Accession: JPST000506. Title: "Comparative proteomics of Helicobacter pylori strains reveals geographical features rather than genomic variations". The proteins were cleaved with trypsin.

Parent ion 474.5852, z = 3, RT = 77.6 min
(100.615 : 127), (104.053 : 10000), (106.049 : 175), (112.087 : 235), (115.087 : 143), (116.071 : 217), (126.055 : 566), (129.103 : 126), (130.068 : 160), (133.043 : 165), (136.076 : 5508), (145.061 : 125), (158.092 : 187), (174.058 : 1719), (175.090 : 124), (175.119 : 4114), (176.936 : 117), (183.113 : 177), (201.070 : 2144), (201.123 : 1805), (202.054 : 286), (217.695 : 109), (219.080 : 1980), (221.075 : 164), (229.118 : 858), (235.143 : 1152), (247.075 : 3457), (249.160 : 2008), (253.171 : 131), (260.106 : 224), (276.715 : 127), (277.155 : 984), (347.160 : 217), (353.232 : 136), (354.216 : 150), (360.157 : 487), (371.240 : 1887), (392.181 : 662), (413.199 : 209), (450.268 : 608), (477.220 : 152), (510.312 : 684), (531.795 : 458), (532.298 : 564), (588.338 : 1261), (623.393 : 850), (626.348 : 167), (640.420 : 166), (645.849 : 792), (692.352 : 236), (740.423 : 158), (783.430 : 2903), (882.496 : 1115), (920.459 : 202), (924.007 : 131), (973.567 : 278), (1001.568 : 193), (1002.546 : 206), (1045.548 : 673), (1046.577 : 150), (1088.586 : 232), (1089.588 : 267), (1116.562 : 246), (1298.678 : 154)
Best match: MDLYVC[Carbamidomethyl]LRPVR [very high, 99%]
Modified residues: carbamidomethylation on C6 | Elemental formula: C62H104N18O16S2 | Monoisotopic mass: 1420.7319 Da | Backbone bonds with an ion: 7 of 10 | Protein: Isocitrate dehydrogenase [NADP] (icd, P56063) | Protein's organism: Helicobacter pylori | Precursor neutral mass: 1420.734 Da | Stretches of unproven order: V5-C6, L7-R8, P9-V10
Peak assignments:
immonium M	104.05
immonium R-NH3	112.09
immonium C(cam)	133.04
immonium Y	136.08
y1-NH3	158.09
y1	175.12
internal-DL-CO	201.12
a2	219.08
internal-DL	229.12
b2	247.08
internal-LY-CO	249.16
internal-VC[Carbamidomethyl]	260.11
internal-LY	277.16
y3-NH3	354.22
b3	360.16
y3	371.24
internal-DLY	392.18
y7++	450.27
y4-NH3	510.31
y8++	531.80
y8++ isotope	532.30
y9++	588.34
y5-NH3	623.39
y5	640.42
y10++	645.85
y6-NH3	783.43
y7-NH3	882.50
y8-NH3	1045.55